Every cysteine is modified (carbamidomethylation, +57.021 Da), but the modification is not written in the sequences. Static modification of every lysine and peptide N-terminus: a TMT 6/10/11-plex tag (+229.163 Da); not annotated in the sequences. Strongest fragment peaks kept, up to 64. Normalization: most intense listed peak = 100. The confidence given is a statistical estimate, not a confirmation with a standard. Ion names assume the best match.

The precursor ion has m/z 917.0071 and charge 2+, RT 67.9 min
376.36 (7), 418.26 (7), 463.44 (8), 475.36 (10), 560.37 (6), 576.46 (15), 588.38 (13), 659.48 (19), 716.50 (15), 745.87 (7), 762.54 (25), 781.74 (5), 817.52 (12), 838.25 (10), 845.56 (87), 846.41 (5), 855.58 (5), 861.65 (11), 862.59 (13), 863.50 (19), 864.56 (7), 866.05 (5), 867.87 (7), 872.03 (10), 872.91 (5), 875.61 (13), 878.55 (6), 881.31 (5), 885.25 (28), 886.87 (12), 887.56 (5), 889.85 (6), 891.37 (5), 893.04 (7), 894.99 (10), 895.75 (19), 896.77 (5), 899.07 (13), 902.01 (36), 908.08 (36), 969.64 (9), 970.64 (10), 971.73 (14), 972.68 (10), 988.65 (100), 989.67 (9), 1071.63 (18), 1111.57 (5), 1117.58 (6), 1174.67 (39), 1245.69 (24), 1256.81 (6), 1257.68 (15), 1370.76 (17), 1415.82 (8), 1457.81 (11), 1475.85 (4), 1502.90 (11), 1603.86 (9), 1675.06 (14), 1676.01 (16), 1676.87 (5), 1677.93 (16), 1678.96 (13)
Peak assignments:
- 376.36: y1 +K
- 463.44: y2 +S
- 576.46: y3 +L
- 762.54: y5 +GE
- 988.65: y7 +PE
- 1117.58: y8 +E
- 1174.67: y9 +G
- 1245.69: y10 +A
- 1415.82: y12 +GL
- 1502.90: y13 +S
- 418.26: b2 +TS
- 475.36: b3 +G
- 588.38: b4 +L
- 659.48: b5 +A
- 716.50: b6 +G
- 845.56: b7 +E
- 1071.63: b9 +PE
- 1257.68: b11 +GE
- 1370.76: b12 +L
- 1457.81: b13 +S
- 970.64: y7-H2O
- 1111.57: b10-NH3
- 560.37: a4
- 817.52: a7
- 908.08: p-H2O^2
- 846.41: b7 M+1
- 989.67: y7 M+1
Peptide call: TSGLAGEPEGELSK, 99%
Modified residues: only the fixed ones
Formula: C73[13C]8H135N17[15N]2O28
Precursor mass error: +3.5 ppm
Neutral mass: 1832.000 Da
Order not shown by the fragments: P8-E9, G10-E11

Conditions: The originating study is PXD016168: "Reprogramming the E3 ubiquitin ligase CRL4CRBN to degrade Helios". Taxon: Homo sapiens. The proteins had been digested by trypsin. Instrument used: Orbitrap Fusion Lumos. Fragmentation used: CID. Fragment tolerance: 0.5 m/z.